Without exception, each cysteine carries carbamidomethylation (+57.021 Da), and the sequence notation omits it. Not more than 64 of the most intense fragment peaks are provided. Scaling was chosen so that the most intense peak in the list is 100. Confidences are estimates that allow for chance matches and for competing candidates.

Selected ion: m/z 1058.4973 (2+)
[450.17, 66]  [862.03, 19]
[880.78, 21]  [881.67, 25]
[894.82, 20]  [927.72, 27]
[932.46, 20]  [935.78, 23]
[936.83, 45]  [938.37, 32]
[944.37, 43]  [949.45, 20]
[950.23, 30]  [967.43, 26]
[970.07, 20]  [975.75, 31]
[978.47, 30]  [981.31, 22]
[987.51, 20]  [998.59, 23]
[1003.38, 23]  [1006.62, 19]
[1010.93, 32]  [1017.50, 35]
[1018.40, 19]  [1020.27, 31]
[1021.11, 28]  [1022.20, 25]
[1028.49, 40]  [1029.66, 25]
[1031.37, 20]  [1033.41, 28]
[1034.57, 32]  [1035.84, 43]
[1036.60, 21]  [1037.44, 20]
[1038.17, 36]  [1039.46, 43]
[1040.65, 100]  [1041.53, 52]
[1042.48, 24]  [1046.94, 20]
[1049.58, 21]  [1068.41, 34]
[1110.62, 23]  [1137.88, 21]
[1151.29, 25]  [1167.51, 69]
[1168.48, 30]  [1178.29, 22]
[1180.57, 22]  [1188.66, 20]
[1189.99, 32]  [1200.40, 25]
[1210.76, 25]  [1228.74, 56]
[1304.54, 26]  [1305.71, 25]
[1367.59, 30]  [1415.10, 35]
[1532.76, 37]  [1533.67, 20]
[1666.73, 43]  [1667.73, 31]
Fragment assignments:
450.17  y4
967.43  y8
1167.51  y10 +IS
1304.54  y11 +H
1532.76  y13 +NN
949.45  b8
1666.73  b14
932.46  b8-NH3
1049.58  p-H2O++
1168.48  y10 M+1
1305.71  y11 M+1
1667.73  b14 M+1
Candidate: NLQLDNNHISCIEDGAFR [90%]
Molecular formula: C88H138N28O31S; Calculated monoisotopic mass: 2114.9804 Da; From protein: Slit homolog 3 protein (Slit3, Q9WVB4); Location: 161-178; Taxon: Mus musculus; Precursor neutral mass: 2114.980 Da; Residues the ladder does not order: N1-D5, I9-S10, C11-D14, G15-R18

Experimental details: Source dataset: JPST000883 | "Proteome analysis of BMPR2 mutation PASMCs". Source species: Mus musculus. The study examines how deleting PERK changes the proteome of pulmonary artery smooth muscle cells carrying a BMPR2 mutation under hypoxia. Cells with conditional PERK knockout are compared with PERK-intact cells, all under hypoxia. Sample details: material: pulmonary artery smooth muscle cells; treatment: hypoxia. Digest: trypsin. For these measurements the instrument was Orbitrap Fusion ETD. The fragment scans are low resolution (about ±0.5 m/z).